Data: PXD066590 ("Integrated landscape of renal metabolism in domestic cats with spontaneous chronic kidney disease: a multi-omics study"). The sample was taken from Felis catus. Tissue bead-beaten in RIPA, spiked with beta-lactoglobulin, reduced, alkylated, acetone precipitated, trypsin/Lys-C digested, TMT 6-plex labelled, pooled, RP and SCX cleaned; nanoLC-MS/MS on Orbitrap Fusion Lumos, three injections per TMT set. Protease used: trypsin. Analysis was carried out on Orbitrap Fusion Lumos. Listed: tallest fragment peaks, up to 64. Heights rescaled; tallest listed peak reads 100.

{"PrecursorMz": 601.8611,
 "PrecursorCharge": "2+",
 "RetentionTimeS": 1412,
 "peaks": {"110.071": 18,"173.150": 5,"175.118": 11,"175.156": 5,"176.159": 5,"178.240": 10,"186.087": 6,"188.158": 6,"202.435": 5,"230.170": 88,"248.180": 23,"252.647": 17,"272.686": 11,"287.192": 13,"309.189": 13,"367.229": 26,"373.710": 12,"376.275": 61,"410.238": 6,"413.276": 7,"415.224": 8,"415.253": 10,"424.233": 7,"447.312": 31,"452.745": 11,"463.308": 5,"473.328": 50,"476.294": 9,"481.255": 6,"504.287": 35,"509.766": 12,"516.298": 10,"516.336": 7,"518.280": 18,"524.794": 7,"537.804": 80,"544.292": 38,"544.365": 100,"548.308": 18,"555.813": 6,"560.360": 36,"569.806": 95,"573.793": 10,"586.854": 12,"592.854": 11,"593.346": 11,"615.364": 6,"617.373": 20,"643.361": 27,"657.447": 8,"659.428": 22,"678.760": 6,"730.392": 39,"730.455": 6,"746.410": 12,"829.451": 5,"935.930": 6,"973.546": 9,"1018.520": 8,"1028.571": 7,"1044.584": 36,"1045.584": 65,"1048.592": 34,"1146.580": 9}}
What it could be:
- (+229.16)-GQEVSPK(+229.16) (99%)
Modified residues: a TMT 6/10/11-plex tag on the N-terminus and a TMT 6/10/11-plex tag on K7; Elemental formula: C47[13C]8H93N11[15N]2O16; Calculated monoisotopic mass: 1201.7072 Da; Precursor error: +0.3 ppm; Matched intensity: 32%; Cleavages seen: 6 of 6; Taxon: Felis catus; Measured neutral mass: 1201.708 Da; Order not fixed by the main ion series: none
Fragment ions: whole tag 230.170, y1 376.275, y2 473.328, b5 730.392, b3 544.292, y3 560.360, b4 643.361, y4 659.428, b1 287.192, precursor-H2O++ 592.854, precursor-NH3++ 593.346, a3 516.298, b2 415.253, a4 615.364